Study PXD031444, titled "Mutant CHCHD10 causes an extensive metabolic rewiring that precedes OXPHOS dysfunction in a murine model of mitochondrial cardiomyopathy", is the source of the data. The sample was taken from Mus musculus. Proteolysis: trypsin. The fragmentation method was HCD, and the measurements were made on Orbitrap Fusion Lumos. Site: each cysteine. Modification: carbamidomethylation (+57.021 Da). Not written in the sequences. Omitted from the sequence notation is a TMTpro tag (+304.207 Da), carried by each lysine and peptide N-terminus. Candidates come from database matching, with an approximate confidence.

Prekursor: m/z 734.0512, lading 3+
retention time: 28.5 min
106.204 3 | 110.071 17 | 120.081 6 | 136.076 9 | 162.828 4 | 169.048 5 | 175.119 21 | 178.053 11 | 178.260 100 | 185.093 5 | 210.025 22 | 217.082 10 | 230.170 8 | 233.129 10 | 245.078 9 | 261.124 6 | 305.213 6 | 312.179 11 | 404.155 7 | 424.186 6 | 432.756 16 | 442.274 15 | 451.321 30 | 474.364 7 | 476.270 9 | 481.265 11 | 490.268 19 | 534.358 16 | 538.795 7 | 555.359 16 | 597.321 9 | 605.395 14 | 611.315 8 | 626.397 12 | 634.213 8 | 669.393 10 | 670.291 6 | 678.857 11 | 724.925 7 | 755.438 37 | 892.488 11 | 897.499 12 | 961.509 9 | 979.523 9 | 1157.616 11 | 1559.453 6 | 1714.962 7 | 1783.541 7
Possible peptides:
1. HLAEHSPYYEAM[+15.9949]K - 99%
Mods: oxidation on M12
Formula: C87[13C]14H152N20[15N]4O28S
Monoisotopic mass: 2199.1280 Da
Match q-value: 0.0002
Protein match: Heat shock protein 75 kDa, mitochondrial (Trap1, Q9CQN1)
Position in protein: 508-520
Precursor neutral mass: 2199.132 Da
Fragment annotation:
106.204 3 = ? | 110.071 17 = imm H | 120.081 6 = ? | 136.076 9 = imm Y | 162.828 4 = ? | 169.048 5 = ? | 175.119 21 = ? | 178.053 11 = ? | 178.260 100 = ? | 185.093 5 = ? | 210.025 22 = ? | 217.082 10 = ? | 230.170 8 = ? | 233.129 10 = ? | 245.078 9 = ? | 261.124 6 = ? | 305.213 6 = tag ion | 312.179 11 = ? | 404.155 7 = ? | 424.186 6 = internal-PYY | 432.756 16 = ? | 442.274 15 = b(1) | 451.321 30 = y(1) | 474.364 7 = ? | 476.270 9 = ? | 481.265 11 = b(6)-H2O^2 | 490.268 19 = b(6)^2 | 534.358 16 = y(2)-CH4SO | 538.795 7 = b(7)^2 | 555.359 16 = b(2) | 597.321 9 = ? | 605.395 14 = y(3)-CH4SO | 611.315 8 = y(7)^2 | 626.397 12 = b(3) | 634.213 8 = ? | 669.393 10 = y(3) | 670.291 6 = ? | 678.857 11 = ? | 724.925 7 = ? | 755.438 37 = b(4) | 892.488 11 = ? | 897.499 12 = y(5)-CH4SO | 961.509 9 = y(5) | 979.523 9 = b(6) | 1157.616 11 = y(7)-CH4SO | 1559.453 6 = ? | 1714.962 7 = ? | 1783.541 7 = ?